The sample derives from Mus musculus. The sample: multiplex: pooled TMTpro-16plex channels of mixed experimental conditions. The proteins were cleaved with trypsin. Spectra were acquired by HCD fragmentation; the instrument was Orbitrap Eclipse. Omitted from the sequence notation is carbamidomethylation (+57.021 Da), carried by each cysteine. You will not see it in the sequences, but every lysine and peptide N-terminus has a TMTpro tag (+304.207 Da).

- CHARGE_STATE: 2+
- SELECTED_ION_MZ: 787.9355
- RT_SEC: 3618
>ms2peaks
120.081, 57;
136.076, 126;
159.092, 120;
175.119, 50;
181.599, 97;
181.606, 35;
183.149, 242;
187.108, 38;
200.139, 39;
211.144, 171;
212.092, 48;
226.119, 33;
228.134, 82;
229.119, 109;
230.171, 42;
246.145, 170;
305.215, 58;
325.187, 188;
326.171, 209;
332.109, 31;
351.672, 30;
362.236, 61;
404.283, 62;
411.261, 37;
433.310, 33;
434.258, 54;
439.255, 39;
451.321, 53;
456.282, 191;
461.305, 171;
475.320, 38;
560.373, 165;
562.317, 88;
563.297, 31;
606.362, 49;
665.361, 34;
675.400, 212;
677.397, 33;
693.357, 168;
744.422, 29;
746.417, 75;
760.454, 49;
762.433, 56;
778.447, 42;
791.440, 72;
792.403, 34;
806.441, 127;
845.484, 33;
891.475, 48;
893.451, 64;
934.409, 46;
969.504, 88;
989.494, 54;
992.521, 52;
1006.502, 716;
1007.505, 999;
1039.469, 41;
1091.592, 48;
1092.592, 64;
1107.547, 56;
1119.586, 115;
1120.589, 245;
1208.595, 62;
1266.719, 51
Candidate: GVVDSEDLPLNI (0.70); or GVVDSEDIPLNL (0.30)
Mass alone cannot separate the I and L versions.
Precursor neutral mass: 1573.856 Da
Ions assigned (best match):
228.134	y2-18
229.119	y2-17
246.145	y2
305.215	whole tag
325.187	int(PLN)
326.171	int(DLP)
332.109	int(DSE)
362.236	b1
433.310	a2
439.255	y4-17
456.282	y4
461.305	b2
560.373	b3
675.400	b4
744.422	b5-18
762.433	b5
891.475	b6
1006.502	b7
1091.592	a8
1092.592	a8 iso1
1119.586	b8